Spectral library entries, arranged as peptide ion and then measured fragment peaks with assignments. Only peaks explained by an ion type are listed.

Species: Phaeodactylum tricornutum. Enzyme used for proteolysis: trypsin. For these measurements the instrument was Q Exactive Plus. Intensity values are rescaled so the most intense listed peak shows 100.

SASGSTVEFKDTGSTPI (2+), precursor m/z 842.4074
[120.080,2] F immonium
[131.081,6] a2
[145.060,2] internal-SG
[159.076,8] b2
[171.112,1] internal-TP-28
[173.128,1] internal-TV-28
[199.106,2] internal-TP
[201.122,1] internal-TV
[214.081,1] internal-SGS-18
[228.096,3] b3-18
[229.153,100] y2
[232.091,2] internal-SGS
[246.107,3] b3
[276.169,2] internal-FK
[285.118,4] b4-18
[303.128,2] b4
[330.200,5] y3
[345.176,1] internal-KDT
[372.149,2] b5-18
[390.159,1] b5
[473.196,3] b6-18
[489.229,1] b10-17^2
[491.209,1] b6
[562.281,1] a7
[572.264,5] b7-18
[590.275,6] b7
[818.423,2] y8
[848.374,4] b9-18
[866.385,3] b9
[1091.500,1] b11-18
[1094.530,3] y10
[1109.505,2] b11
[1210.553,2] b12
[1267.571,1] b13
[1437.640,1] b15-18
[1438.640,2] b15-18 isotope
[1455.664,1] b15
Posterior probability: 0.99

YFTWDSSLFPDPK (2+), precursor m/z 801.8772
[120.081,92] F immonium
[129.102,38] y1-18
[130.086,9] y1-17
[136.075,93] Y immonium
[147.113,18] y1
[159.091,29] W immonium
[173.128,10] internal-SL-28
[183.112,11] internal-SL-18
[185.091,3] internal-PD-28
[201.123,28] internal-SL
[213.086,7] internal-PD
[221.127,3] internal-FT-28
[226.154,13] y2-18
[244.165,100] y2
[245.128,4] internal-FP
[249.123,11] internal-FT
[260.138,13] internal-TW-28
[283.143,68] a2
[288.134,4] internal-TW
[302.111,4] internal-WD
[311.138,26] b2
[348.191,3] internal-SLF
[360.152,4] internal-FPD
[394.176,7] b3-18
[403.160,6] internal-TWD
[412.180,11] b3
[435.222,3] internal-SSLF
[456.245,45] y4
[603.318,15] y5
[716.394,3] y6
[890.457,15] y8
[1005.490,16] y9
[1191.584,9] y10
[1292.618,10] y11
Posterior probability: 0.99

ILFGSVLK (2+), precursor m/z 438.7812
[72.081,8] V immonium
[84.081,4] K-17 immonium
[86.097,100] L/I immonium
[120.081,13] F immonium
[129.102,6] y1-18
[130.086,3] y1-17
[147.112,5] y1
[177.102,7] internal-FG-28
[199.180,23] a2
[205.096,5] internal-FG
[226.118,2] internal-GSV-18
[227.175,6] b2
[233.165,2] internal-LF-28
[242.186,2] y2-18
[244.129,2] internal-GSV
[260.196,8] y2
[261.158,1] internal-LF
[274.118,3] internal-FGS-18
[292.128,5] internal-FGS
[357.213,1] internal-GSVL
[391.198,2] internal-FGSV
[503.315,4] y5
[650.384,12] y6
[763.468,2] y7
Posterior probability: 0.99

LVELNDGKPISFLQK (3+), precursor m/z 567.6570
[120.081,41] F immonium
[129.102,70] y1-18
[130.086,14] y1-17
[147.112,24] y1
[173.127,5] internal-IS-28
[183.112,5] internal-IS-18
[183.148,11] internal-PI-28
[185.164,100] a2
[186.123,14] internal-GK
[201.123,16] internal-IS
[211.143,5] internal-PI
[213.159,30] b2
[215.138,26] internal-EL-28
[225.122,8] internal-EL-18
[226.154,6] internal-KP
[228.134,7] internal-LN
[229.117,13] internal-VE
[230.076,9] internal-ND
[233.164,4] internal-FL-28
[235.107,6] internal-SF
[242.148,6] internal-LQ
[243.133,7] internal-EL
[257.159,8] y2-18
[258.144,17] y2-17
[261.158,3] internal-FL
[275.170,9] y2
[287.097,3] internal-NDG
[298.175,5] internal-PIS
[342.200,6] b3
[343.160,4] internal-LND
[388.254,9] y3
[415.194,4] internal-NDGK
[416.748,3] y7^2
[535.321,5] y4
[558.330,7] internal-PISFL
[622.357,14] y5
[623.845,8] y11^2
[680.383,7] y12^2
[735.899,5] y13-18^2
[744.902,11] y13^2
[815.463,6] y7-17
[832.490,56] y7
[960.586,3] y8
[1017.601,8] y9
[1132.626,5] y10
[1246.673,4] y11
Posterior probability: 0.99

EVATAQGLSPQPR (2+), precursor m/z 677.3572
[101.071,19] Q immonium
[102.055,19] a1
[143.117,12] internal-VA-28
[145.097,17] internal-AT-28
[155.081,21] internal-AT-18
[158.092,6] y1-17
[171.112,7] internal-VA
[173.092,25] internal-AT
[175.118,31] y1
[186.087,8] internal-QG
[198.123,3] internal-PQ-28
[200.102,9] internal-AQ
[201.123,78] a2
[211.107,11] b2-18
[226.118,20] internal-PQ
[229.118,39] b2
[244.129,8] internal-ATA
[255.144,13] y2-17
[272.171,27] y2
[282.144,18] b3-18
[283.139,3] internal-TAQ-18
[300.155,19] b3
[301.151,8] internal-TAQ
[355.198,5] internal-GLSP
[383.191,22] b4-18
[401.201,9] b4
[432.735,8] y8-18^2
[454.229,12] b5-18
[480.254,8] y4-17
[497.282,48] y4
[582.285,3] b6-18
[584.313,67] y5
[639.302,6] b7-18
[697.397,20] y6
[754.418,100] y7
[865.451,22] y8-17
[882.476,68] y8
[953.516,53] y9
[1054.564,37] y10
[1125.598,32] y11
Posterior probability: 0.99

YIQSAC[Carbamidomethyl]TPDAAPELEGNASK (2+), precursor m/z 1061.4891
[147.112,5] y1
[159.075,3] internal-SA
[198.086,14] internal-QS-18
[199.107,4] internal-TP
[216.096,12] internal-QS
[227.101,4] internal-PE
[234.141,4] y2
[242.148,11] internal-IQ
[249.158,33] a2
[259.138,5] b2-18
[262.085,13] internal-C[Carbamidomethyl]T
[269.121,10] internal-QSA-18
[277.153,18] b2
[284.122,3] internal-PDA
[287.133,12] internal-QSA
[305.179,3] y3
[355.158,6] internal-PDAA
[405.211,26] b3
[419.223,4] y4
[469.224,4] internal-PELE
[474.234,5] b4-18
[476.245,28] y5
[492.238,4] b4
[545.268,11] b5-18
[587.270,4] y6-18
[605.285,20] y6
[718.366,18] y7
[806.344,3] b7-18
[927.436,5] y9-17
[944.463,99] y9
[997.481,3] y10-18
[1015.493,22] y10
[1086.539,28] y11
[1201.583,6] y12
[1280.607,6] y13-18
[1298.614,100] y13
[1399.642,24] y14
[1542.683,4] y15-17
[1559.696,23] y15
[1630.730,15] y16
[1717.753,17] y17
Posterior probability: 0.99